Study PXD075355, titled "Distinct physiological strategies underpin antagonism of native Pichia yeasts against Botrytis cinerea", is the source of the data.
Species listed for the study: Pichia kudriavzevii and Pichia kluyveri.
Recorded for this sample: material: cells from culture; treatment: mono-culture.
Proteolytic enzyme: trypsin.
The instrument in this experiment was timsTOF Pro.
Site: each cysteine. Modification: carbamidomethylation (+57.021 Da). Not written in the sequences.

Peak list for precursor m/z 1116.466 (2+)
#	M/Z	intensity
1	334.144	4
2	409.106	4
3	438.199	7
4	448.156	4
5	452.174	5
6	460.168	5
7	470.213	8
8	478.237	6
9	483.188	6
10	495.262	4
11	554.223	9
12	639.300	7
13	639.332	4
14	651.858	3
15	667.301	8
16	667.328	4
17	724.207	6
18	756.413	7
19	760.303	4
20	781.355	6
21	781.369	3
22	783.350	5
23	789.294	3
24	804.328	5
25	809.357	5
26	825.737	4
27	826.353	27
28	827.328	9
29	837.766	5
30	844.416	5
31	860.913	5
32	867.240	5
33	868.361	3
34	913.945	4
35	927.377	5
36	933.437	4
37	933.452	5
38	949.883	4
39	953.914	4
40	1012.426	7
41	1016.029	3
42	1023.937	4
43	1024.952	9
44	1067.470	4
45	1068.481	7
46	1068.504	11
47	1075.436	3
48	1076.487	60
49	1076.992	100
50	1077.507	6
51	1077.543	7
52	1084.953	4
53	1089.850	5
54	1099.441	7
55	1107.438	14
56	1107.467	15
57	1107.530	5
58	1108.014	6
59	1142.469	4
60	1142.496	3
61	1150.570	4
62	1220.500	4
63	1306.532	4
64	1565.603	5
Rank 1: ADFYGINM(+15.99)YEWCGNSNFK
P(correct): 0.90
Mods: oxidation on M8
Precursor neutral mass: 2230.917 Da
Residues whose order the peaks leave open: A1-F3, M8-E10, C12-N14, S15-K18
Fragment ions: 495.262 is y4 | 826.353 is y7 | 1012.426 is y8 | 1565.603 is y12 | 868.361 is y14++ | 949.883 is y15++ | 334.144 is b3 | 554.223 is b5 | 667.301 is b6 | 781.355 is b7 | 1220.500 is b10 | 478.237 is y4-NH3 | 1107.467 is precursor-H2O++